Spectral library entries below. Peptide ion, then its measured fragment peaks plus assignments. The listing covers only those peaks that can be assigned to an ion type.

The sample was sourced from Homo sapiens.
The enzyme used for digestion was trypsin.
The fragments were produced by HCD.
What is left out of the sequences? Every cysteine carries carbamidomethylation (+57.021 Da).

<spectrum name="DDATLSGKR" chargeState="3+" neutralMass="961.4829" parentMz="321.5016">
<mz>74.06 84.08 86.10 88.04 112.09 158.09 175.12 203.07 224.14 280.68 360.24 447.27 560.35</mz>
<intensity>8 45 100 31 11 10 51 11 11 13 8 45 15</intensity>
<assignment>"immonium T" "immonium K-NH3" "immonium L/I" "a1" "immonium R-NH3" "y1-NH3" "y1" "a2" "y4++" "y5++" "y3" "y4" "y5"</assignment>
</spectrum>
Reliability: very strong